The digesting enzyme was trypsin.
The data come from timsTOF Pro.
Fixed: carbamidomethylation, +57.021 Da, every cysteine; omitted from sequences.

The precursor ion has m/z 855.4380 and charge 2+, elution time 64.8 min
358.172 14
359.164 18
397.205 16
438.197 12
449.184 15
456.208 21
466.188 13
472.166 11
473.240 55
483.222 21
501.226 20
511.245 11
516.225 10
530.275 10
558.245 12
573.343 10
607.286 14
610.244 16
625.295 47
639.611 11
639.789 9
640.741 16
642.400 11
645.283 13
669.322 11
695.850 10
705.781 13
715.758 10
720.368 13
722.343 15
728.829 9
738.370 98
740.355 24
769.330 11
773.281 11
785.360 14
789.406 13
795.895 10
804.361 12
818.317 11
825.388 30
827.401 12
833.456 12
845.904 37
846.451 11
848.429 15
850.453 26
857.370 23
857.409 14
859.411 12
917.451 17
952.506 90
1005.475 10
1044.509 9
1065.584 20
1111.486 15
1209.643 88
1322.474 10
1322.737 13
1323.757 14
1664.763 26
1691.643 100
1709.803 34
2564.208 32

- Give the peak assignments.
  397.205 y3+; 483.222 b5-H2O+; 501.226 b5+; 511.245 y4+; 558.245 b6+; 607.286 y5-H2O+; 625.295 y5+; 645.283 b7+; 720.368 y6-H2O+; 738.370 y6+; 740.355 b8-H2O+; 833.456 y7-H2O+; 859.411 b9+; 952.506 y8+; 1065.584 y9+; 1209.643 y11+; 1322.737 y12+

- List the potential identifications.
  1) GSDQLGSITLINNYSK | high, 99%

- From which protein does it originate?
  Tyrosine-protein kinase receptor Tie-1 (tie1, A0A8C2KTS4, Cyprinus carpio), residues 88 to 103; the same sequence is also encoded elsewhere (other genes: 3).

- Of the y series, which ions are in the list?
  y3, y4, y5, y6, y8, y9, y11 and y12.

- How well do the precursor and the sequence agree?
  The m/z calculates to 855.4389, so the error is -1.0 ppm.